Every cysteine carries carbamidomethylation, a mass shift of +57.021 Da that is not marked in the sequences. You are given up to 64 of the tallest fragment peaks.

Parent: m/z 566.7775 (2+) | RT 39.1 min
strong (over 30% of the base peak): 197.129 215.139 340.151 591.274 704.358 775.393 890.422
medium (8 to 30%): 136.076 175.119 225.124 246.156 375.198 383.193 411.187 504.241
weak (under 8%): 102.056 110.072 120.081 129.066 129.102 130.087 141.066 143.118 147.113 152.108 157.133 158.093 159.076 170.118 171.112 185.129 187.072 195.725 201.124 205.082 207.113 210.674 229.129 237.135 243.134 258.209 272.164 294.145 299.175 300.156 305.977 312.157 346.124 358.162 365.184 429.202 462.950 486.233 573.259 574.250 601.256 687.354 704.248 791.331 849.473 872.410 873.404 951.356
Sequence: ELDALSEEAR
Assignment confidence: very high, 99%
Modified residues: none; Calculated monoisotopic mass: 1131.5408 Da; Mass error: -0.3 ppm; Intensity explained: 82%; Backbone bonds with an ion: 8 of 9; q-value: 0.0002; Protein match: Adenylosuccinate synthetase (purA, Q181Q7); Protein positions: 111-120; Neutral mass: 1131.540 Da; Residues the ladder does not order: E1-L2
Ion assignments:
a1+	102.056
internal AL-CO	157.133
y1-NH3+	158.093
internal DA-CO	159.076
y1+	175.119
internal AL	185.129
internal DA	187.072
internal LS	201.124
a2+	215.139
b2-H2O+	225.124
y2-NH3+	229.129
b2+	243.134
y2+	246.156
internal LDA	300.156
b3-H2O+	340.151
internal SEE	346.124
b3+	358.162
y3+	375.198
b4-H2O+	411.187
b4+	429.202
y4-H2O+	486.233
y4+	504.241
y5-H2O+	573.259
y5-NH3+	574.250
y5+	591.274
y6+	704.358
y7+	775.393
y8-H2O+	872.410
y8+	890.422

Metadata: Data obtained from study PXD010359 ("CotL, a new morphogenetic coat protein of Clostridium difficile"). Sample source (organism): Clostridioides difficile 630. Experimental condition: strain: 630; material: spores; extract: total spore proteins, urea 8 M. The proteins had been digested by trypsin. The instrument was Q Exactive HF, and the fragmentation method was HCD.